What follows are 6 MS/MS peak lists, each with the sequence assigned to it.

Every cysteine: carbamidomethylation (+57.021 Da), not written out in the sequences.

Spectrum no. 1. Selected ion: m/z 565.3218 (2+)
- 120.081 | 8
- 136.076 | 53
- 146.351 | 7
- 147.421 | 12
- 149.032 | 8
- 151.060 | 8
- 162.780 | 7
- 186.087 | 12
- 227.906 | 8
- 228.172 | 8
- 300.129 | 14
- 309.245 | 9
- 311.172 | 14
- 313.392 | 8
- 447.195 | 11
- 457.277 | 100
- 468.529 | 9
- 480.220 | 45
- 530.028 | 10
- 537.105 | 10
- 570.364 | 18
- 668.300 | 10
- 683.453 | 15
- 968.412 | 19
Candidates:
1) [Carbamyl]-AANFLLPNVK, probability 0.85
2) something unlisted, probability 0.15
Ions assigned:
- 120.081 | 8 immonium F
- 136.076 | 53 ?
- 146.351 | 7 ?
- 147.421 | 12 ?
- 149.032 | 8 ?
- 151.060 | 8 ?
- 162.780 | 7 ?
- 186.087 | 12 b2
- 227.906 | 8 ?
- 228.172 | 8 y2-18
- 300.129 | 14 b3
- 309.245 | 9 ?
- 311.172 | 14 internal PNV
- 313.392 | 8 ?
- 447.195 | 11 b4
- 457.277 | 100 y4
- 468.529 | 9 ?
- 480.220 | 45 ?
- 530.028 | 10 ?
- 537.105 | 10 ?
- 570.364 | 18 y5
- 668.300 | 10 ?
- 683.453 | 15 y6
- 968.412 | 19 ?

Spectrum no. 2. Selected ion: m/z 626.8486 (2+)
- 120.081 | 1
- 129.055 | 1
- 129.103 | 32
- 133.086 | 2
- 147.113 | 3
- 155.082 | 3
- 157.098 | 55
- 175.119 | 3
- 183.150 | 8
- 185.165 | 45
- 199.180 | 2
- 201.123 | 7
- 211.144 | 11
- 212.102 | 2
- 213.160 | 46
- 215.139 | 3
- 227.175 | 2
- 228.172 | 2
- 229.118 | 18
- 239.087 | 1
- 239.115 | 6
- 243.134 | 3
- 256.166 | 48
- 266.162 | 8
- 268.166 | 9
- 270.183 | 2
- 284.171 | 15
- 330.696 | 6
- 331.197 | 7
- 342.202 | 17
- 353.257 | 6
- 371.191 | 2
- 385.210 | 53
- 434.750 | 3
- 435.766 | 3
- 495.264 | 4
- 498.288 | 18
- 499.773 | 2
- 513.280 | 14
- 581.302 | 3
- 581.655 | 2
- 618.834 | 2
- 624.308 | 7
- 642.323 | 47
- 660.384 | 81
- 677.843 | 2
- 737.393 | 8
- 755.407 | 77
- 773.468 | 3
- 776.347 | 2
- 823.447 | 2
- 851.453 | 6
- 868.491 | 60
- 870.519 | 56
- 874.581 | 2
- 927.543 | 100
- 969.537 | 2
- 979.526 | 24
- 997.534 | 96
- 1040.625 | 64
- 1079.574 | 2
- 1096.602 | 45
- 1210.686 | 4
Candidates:
1) [Carbamyl]-LVELLEQTHK, probability 0.90
Ions assigned:
- 120.081 | 1 ?
- 129.055 | 1 ?
- 129.103 | 32 a1
- 133.086 | 2 ?
- 147.113 | 3 y1
- 155.082 | 3 ?
- 157.098 | 55 b1
- 175.119 | 3 ?
- 183.150 | 8 ?
- 185.165 | 45 ?
- 199.180 | 2 internal LL-28
- 201.123 | 7 internal VE-28
- 211.144 | 11 ?
- 212.102 | 2 ?
- 213.160 | 46 ?
- 215.139 | 3 internal EL-28
- 227.175 | 2 internal LL
- 228.172 | 2 a2
- 229.118 | 18 internal VE
- 239.087 | 1 ?
- 239.115 | 6 internal TH
- 243.134 | 3 internal EL
- 256.166 | 48 b2
- 266.162 | 8 y2-18
- 268.166 | 9 ?
- 270.183 | 2 ?
- 284.171 | 15 y2
- 330.696 | 6 ?
- 331.197 | 7 ?
- 342.202 | 17 internal VEL
- 353.257 | 6 ?
- 371.191 | 2 internal LEQ
- 385.210 | 53 b3
- 434.750 | 3 y7^2
- 435.766 | 3 ?
- 495.264 | 4 y4-18
- 498.288 | 18 ?
- 499.773 | 2 ?
- 513.280 | 14 y4
- 581.302 | 3 ?
- 581.655 | 2 ?
- 618.834 | 2 ?
- 624.308 | 7 y5-18
- 642.323 | 47 y5
- 660.384 | 81 ?
- 677.843 | 2 ?
- 737.393 | 8 y6-18
- 755.407 | 77 y6
- 773.468 | 3 ?
- 776.347 | 2 ?
- 823.447 | 2 ?
- 851.453 | 6 b7-17
- 868.491 | 60 ?
- 870.519 | 56 ?
- 874.581 | 2 ?
- 927.543 | 100 ?
- 969.537 | 2 b8
- 979.526 | 24 y8-18
- 997.534 | 96 y8
- 1040.625 | 64 ?
- 1079.574 | 2 y9-17
- 1096.602 | 45 y9
- 1210.686 | 4 ?

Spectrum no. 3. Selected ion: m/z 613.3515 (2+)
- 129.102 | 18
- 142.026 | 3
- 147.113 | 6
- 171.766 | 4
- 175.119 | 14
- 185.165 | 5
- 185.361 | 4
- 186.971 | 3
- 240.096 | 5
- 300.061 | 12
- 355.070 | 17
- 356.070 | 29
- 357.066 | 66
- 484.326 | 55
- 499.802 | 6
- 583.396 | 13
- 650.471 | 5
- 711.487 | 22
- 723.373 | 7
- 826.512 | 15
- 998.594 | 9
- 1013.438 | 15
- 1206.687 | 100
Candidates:
1) EPTADKVPVLR at M+1, probability 0.99
Ions assigned:
- 129.102 | 18 ?
- 142.026 | 3 ?
- 147.113 | 6 ?
- 171.766 | 4 ?
- 175.119 | 14 y1
- 185.165 | 5 ?
- 185.361 | 4 ?
- 186.971 | 3 ?
- 240.096 | 5 ?
- 300.061 | 12 ?
- 355.070 | 17 ?
- 356.070 | 29 ?
- 357.066 | 66 ?
- 484.326 | 55 y4
- 499.802 | 6 y9^2
- 583.396 | 13 y5
- 650.471 | 5 ?
- 711.487 | 22 y6
- 723.373 | 7 b7-18
- 826.512 | 15 y7
- 998.594 | 9 y9
- 1013.438 | 15 ?
- 1206.687 | 100 ?

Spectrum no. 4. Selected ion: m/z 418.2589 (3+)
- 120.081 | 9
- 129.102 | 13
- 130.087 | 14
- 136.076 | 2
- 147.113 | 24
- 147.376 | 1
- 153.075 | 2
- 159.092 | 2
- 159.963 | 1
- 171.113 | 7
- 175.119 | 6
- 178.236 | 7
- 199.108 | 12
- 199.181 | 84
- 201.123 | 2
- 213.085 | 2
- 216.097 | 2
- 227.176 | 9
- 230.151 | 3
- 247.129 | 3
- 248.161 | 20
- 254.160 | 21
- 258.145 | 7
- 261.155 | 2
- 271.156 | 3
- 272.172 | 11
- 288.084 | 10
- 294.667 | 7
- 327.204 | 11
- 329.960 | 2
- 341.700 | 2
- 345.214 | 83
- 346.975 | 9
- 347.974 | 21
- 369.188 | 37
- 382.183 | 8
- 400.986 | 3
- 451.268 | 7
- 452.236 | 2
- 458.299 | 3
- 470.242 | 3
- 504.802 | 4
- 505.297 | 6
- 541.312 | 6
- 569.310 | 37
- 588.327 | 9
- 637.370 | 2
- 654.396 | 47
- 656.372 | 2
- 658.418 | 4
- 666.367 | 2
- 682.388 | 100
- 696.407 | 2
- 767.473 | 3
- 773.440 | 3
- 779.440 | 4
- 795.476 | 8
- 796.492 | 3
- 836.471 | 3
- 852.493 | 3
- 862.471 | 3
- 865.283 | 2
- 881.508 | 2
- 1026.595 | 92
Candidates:
1) LIPRN[Deamidated]TVIPTK, probability 0.98
Ions assigned:
- 120.081 | 9 ?
- 129.102 | 13 y1-18
- 130.087 | 14 y1-17
- 136.076 | 2 ?
- 147.113 | 24 y1
- 147.376 | 1 ?
- 153.075 | 2 ?
- 159.092 | 2 ?
- 159.963 | 1 ?
- 171.113 | 7 internal PT-28
- 175.119 | 6 ?
- 178.236 | 7 ?
- 199.108 | 12 internal PT
- 199.181 | 84 a2
- 201.123 | 2 internal TV
- 213.085 | 2 ?
- 216.097 | 2 ?
- 227.176 | 9 b2
- 230.151 | 3 y2-18
- 247.129 | 3 ?
- 248.161 | 20 y2
- 254.160 | 21 internal PR
- 258.145 | 7 ?
- 261.155 | 2 ?
- 271.156 | 3 ?
- 272.172 | 11 ?
- 288.084 | 10 ?
- 294.667 | 7 ?
- 327.204 | 11 y3-18
- 329.960 | 2 ?
- 341.700 | 2 ?
- 345.214 | 83 y3
- 346.975 | 9 ?
- 347.974 | 21 ?
- 369.188 | 37 internal PRN[Deamidated]
- 382.183 | 8 ?
- 400.986 | 3 ?
- 451.268 | 7 ?
- 452.236 | 2 ?
- 458.299 | 3 y4
- 470.242 | 3 ?
- 504.802 | 4 y9-18^2
- 505.297 | 6 ?
- 541.312 | 6 ?
- 569.310 | 37 ?
- 588.327 | 9 ?
- 637.370 | 2 ?
- 654.396 | 47 ?
- 656.372 | 2 ?
- 658.418 | 4 y6
- 666.367 | 2 ?
- 682.388 | 100 internal PRN[Deamidated]TVI
- 696.407 | 2 b6
- 767.473 | 3 ?
- 773.440 | 3 y7
- 779.440 | 4 ?
- 795.476 | 8 b7
- 796.492 | 3 ?
- 836.471 | 3 ?
- 852.493 | 3 ?
- 862.471 | 3 ?
- 865.283 | 2 ?
- 881.508 | 2 ?
- 1026.595 | 92 y9

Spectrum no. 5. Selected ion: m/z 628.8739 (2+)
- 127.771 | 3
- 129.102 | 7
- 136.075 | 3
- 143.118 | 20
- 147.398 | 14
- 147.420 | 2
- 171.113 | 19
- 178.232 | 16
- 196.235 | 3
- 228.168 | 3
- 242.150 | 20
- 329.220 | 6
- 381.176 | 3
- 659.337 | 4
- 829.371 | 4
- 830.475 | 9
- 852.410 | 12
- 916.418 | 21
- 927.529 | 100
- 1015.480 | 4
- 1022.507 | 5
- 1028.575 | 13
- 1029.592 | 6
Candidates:
1) KVTPPASSIVTR at M+1, probability 0.85
2) something unlisted, probability 0.15
Ions assigned:
- 127.771 | 3 ?
- 129.102 | 7 ?
- 136.075 | 3 ?
- 143.118 | 20 ?
- 147.398 | 14 ?
- 147.420 | 2 ?
- 171.113 | 19 ?
- 178.232 | 16 ?
- 196.235 | 3 ?
- 228.168 | 3 b2
- 242.150 | 20 ?
- 329.220 | 6 b3
- 381.176 | 3 ?
- 659.337 | 4 ?
- 829.371 | 4 ?
- 830.475 | 9 y8
- 852.410 | 12 ?
- 916.418 | 21 ?
- 927.529 | 100 y9
- 1015.480 | 4 ?
- 1022.507 | 5 ?
- 1028.575 | 13 y10
- 1029.592 | 6 ?

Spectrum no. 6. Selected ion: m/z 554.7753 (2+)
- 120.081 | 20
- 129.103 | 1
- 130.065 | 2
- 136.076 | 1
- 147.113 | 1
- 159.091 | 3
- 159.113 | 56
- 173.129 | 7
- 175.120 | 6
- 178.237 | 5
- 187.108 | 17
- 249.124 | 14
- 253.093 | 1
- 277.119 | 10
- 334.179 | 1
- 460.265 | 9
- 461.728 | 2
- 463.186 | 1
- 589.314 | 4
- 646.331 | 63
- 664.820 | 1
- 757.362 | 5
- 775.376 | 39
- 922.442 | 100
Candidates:
1) SVFEGEWVR, probability 0.99
Ions assigned:
- 120.081 | 20 immonium F
- 129.103 | 1 ?
- 130.065 | 2 ?
- 136.076 | 1 ?
- 147.113 | 1 ?
- 159.091 | 3 immonium W
- 159.113 | 56 a2
- 173.129 | 7 ?
- 175.120 | 6 y1
- 178.237 | 5 ?
- 187.108 | 17 b2
- 249.124 | 14 internal FE-28
- 253.093 | 1 ?
- 277.119 | 10 internal FE
- 334.179 | 1 b3
- 460.265 | 9 y3
- 461.728 | 2 y7^2
- 463.186 | 1 internal FEGE
- 589.314 | 4 y4
- 646.331 | 63 y5
- 664.820 | 1 ?
- 757.362 | 5 y6-18
- 775.376 | 39 y6
- 922.442 | 100 y7

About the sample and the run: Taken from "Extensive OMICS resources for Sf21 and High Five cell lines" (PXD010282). Species in the dataset: Spodoptera frugiperda and Trichoplusia ni. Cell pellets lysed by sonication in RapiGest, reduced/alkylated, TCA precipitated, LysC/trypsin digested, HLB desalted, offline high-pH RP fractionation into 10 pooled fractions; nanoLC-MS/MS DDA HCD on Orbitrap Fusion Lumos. The protease used was trypsin. Fragment m/z values are singly charged equivalents where a charge could be assigned, and as recorded otherwise.